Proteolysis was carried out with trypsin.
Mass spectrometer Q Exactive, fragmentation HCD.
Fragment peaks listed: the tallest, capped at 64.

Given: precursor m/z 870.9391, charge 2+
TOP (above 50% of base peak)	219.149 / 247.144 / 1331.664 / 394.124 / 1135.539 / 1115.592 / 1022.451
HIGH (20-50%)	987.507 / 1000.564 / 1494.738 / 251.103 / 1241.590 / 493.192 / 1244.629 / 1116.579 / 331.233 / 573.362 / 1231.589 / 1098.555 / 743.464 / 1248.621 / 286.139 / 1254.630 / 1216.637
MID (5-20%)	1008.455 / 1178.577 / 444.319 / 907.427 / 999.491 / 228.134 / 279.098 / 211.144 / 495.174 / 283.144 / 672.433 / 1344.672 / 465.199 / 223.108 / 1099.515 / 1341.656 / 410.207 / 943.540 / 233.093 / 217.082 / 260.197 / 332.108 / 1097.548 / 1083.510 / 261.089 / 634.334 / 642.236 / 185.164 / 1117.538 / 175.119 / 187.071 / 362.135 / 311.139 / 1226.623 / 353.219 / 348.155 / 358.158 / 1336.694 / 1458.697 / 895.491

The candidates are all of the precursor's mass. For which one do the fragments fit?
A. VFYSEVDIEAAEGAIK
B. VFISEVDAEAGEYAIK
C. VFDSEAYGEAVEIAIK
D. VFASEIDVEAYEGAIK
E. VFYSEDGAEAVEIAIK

E

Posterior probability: 99%
Marked peaks: 260.197 [y2], 331.233 [y3], 444.319 [y4], 573.362 [y5], 672.433 [y6], 743.464 [y7], 943.540 [y9], 1000.564 [y10], 1115.592 [y11], 1244.629 [y12], 1331.664 [y13], 1494.738 [y14], 247.144 [b2], 410.207 [b3], 1098.555 [y11-NH3], 1226.623 [y12-H2O], 219.149 [a2], 217.082 [SE internal], 223.108 [YS-CO internal], 233.093 [YS-H2O internal], 251.103 [YS internal], 283.144 [FY-CO internal], 311.139 [FY internal], 332.108 [SED internal], 495.174 [YSED internal]